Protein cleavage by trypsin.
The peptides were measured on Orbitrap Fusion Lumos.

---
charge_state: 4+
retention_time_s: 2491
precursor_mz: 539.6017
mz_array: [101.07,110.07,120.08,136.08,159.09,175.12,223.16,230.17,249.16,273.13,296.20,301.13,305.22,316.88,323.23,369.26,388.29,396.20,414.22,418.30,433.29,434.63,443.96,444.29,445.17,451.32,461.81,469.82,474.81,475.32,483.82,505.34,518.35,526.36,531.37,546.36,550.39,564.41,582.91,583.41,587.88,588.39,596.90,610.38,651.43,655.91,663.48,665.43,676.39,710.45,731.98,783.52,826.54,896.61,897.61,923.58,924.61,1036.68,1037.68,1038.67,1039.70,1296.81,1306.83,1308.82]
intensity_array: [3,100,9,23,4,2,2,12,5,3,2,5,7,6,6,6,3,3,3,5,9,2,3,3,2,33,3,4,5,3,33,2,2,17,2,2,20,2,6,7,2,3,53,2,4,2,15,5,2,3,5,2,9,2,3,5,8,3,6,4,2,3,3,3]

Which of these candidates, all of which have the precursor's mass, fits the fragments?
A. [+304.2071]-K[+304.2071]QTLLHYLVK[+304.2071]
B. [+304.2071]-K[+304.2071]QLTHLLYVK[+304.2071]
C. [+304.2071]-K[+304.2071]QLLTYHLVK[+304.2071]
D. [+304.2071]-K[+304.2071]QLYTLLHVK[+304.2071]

[+304.2071]-K[+304.2071]QTLLHYLVK[+304.2071], candidate A.

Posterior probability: 99%
Ion assignments: 451.32 is y1, 550.39 is y2, 663.48 is y3, 826.54 is y4, 369.26 is b1++, 433.29 is b2++, 483.82 is b3++, 596.90 is b5++, 665.43 is b6++, 443.96 is b6+++, 474.81 is b3-H2O++, 588.39 is b5-NH3++, 273.13 is internal-HY-CO, 301.13 is internal-HY, 414.22 is internal-LHY, 101.07 is immonium Q, 110.07 is immonium H, 136.08 is immonium Y, 305.22 is cleaved tag, 444.29 is b6+++ iso1